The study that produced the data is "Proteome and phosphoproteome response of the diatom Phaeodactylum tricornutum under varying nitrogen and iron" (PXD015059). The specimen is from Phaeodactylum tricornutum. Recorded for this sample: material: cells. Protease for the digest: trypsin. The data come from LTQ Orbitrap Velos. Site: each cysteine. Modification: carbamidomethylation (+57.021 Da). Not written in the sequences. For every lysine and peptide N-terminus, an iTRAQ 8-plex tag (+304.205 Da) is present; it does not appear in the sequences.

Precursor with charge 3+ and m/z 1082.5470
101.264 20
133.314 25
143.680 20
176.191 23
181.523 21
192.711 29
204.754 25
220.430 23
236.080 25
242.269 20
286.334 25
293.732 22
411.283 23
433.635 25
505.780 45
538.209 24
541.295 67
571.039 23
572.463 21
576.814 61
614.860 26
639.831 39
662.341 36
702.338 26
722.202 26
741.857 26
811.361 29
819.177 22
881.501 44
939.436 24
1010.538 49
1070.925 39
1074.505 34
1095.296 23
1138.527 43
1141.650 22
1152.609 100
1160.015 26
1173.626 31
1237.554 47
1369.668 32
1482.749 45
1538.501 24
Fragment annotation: 811.361: y7, 1138.527: y10 +DLV, 881.501: b6, 1010.538: b7 +E, 1152.609: b9 +AA, 1369.668: b11 +CG, 1482.749: b12 +L, 1074.505: y21-NH3^2
Proposed peptide: FVSGSVEAACGLGLADGIVDLVETGTTM[Oxidation]R
Probability correct: 90%
Not ruled out: none found
PTMs: oxidation on M28 | Theoretical neutral mass: 3244.6262 Da | Mass error: -2.2 ppm | Share of listed intensity explained: 27% | Bond coverage: 7 of 28 | From protein: ATP phosphoribosyltransferase (PTTT1_LOCUS27230, A0A8J9TNZ4) | Protein positions: 150-178 | Organism: Phaeodactylum tricornutum